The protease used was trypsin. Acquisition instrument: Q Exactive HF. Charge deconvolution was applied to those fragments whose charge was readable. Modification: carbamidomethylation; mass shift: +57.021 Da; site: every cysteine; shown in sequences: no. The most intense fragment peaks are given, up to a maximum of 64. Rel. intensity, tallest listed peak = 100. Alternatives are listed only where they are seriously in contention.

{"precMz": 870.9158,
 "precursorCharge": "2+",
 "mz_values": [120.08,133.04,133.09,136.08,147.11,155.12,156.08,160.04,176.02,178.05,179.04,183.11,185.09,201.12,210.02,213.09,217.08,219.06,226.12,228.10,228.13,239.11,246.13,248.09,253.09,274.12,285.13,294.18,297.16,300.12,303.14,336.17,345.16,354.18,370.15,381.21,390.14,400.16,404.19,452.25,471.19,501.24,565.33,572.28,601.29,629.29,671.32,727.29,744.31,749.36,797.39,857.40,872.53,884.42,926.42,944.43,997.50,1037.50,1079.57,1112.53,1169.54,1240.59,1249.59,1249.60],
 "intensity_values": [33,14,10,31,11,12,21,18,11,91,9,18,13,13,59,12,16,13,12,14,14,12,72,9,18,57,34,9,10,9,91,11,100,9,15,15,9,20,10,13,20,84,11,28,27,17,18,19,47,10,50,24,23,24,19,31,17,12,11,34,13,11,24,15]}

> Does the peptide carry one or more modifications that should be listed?
No modification to report.

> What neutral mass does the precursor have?
It is 1739.817 Da, since (m/z − 1.00728) × 2 gives that value.

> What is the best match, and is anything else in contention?
CLAFHDISPQAPTHF
Probability: 99%
Other possibilities: none close

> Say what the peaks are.
- y2, 303.14
- y3, 404.19
- y4, 501.24
- y5, 572.28
- y7, 797.39
- y8, 884.42
- y9, 997.50
- y10, 1112.53
- y11, 1249.59
- b2, 274.12
- b3, 345.16
- b5, 629.29
- b6, 744.31
- b7, 857.40
- b8, 944.43
- b10, 1169.54
- b11, 1240.59
- y2-H2O, 285.13
- b8-H2O, 926.42
- a1, 133.04
- a2, 246.13
- a5, 601.29
- int IS-H2O, 183.11
- int SP, 185.09
- int IS, 201.12
- int PQ, 226.12
- int TH, 239.11
- int HD, 253.09
- int PQA, 297.16
- int PTH, 336.17
- int FHD, 400.16
- immonium F, 120.08

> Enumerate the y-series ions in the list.
y2, y3, y4, y5, y7, y8, y9, y10 and y11.

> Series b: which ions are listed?
b2, b3, b5, b6, b7, b8, b10 and b11.

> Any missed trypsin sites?
The peptide contains none.

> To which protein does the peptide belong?
Adenosine 5'-monophosphoramidase HINT1 (Hint1, P70349), residues 38 to 52.